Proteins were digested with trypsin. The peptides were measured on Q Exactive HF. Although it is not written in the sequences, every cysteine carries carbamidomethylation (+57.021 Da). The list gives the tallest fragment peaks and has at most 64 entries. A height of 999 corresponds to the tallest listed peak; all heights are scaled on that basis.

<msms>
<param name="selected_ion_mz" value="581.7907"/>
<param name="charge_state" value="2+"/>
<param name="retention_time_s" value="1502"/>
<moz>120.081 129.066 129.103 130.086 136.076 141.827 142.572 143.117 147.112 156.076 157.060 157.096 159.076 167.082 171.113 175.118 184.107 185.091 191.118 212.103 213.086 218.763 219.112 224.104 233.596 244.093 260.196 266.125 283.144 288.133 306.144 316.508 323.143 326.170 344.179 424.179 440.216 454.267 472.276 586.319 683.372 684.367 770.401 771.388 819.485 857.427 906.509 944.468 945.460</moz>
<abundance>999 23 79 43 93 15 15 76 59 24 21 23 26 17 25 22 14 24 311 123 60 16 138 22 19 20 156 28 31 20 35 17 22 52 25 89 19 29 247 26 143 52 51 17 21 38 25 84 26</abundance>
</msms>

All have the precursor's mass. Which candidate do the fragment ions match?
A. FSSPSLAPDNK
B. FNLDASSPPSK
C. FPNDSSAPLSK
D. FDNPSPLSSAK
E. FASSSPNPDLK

E, sequence FASSSPNPDLK.

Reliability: very strong, 99%
Peak assignments: 120.08 imm. F | 129.10 y1-H2O | 130.09 y1-NH3 | 147.11 y1 | 157.10 int SP-CO | 159.08 int AS | 167.08 int SP-H2O | 184.11 int PN-CO | 185.09 int SP | 191.12 a2 | 212.10 int PN | 213.09 int PD | 219.11 b2 | 260.20 y2 | 288.13 b3-H2O | 306.14 b3 | 326.17 int PDL | 424.18 int PNPD | 440.22 int NPDL | 454.27 y4-H2O | 472.28 y4 | 586.32 y5 | 683.37 y6 | 770.40 y7 | 857.43 y8 | 944.47 y9